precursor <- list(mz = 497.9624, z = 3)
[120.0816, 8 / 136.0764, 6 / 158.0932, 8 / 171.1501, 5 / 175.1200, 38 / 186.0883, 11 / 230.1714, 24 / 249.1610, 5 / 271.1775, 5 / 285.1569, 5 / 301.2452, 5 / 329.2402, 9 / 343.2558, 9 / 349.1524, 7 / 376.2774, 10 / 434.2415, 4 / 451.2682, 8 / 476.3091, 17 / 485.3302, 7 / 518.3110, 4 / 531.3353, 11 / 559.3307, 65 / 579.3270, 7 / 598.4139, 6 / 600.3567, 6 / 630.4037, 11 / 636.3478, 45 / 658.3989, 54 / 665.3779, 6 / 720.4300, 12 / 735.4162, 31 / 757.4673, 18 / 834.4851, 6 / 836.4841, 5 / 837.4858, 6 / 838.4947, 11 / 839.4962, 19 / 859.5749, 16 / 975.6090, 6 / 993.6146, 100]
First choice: (tmt)-LSEVVVGQYIR
Probability: 0.99
Modifications: a TMT 6/10/11-plex tag on the N-terminus
Molecular formula: C65[13C]4H115N16[15N]O19
Calculated mass: 1490.8660 Da
Share of listed intensity explained: 59%
Bond coverage: 8 of 10
Species: Cupriavidus necator
Order taken from the database: S2-E3, Y9-I10
Labelled peaks: 136.0764 -> imm. Y, 158.0932 -> y1-NH3, 175.1200 -> y1, 186.0883 -> GQ internal, 230.1714 -> cleaved tag, 271.1775 -> y2-NH3, 285.1569 -> VGQ internal, 343.2558 -> b1, 349.1524 -> GQY internal, 434.2415 -> y3-NH3, 451.2682 -> y3, 531.3353 -> a3, 559.3307 -> b3, 579.3270 -> y4, 630.4037 -> a4, 636.3478 -> y5, 658.3989 -> b4, 735.4162 -> y6, 757.4673 -> b5, 834.4851 -> y7

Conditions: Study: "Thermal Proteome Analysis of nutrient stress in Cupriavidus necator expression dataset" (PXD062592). Species sampled: Cupriavidus necator H16. The sample: strain: H16; material: cells. enzyme=trypsin. Recorded on Q Exactive. Multiply charged fragments may be listed at their singly charged m/z, since the data were charge-deconvoluted.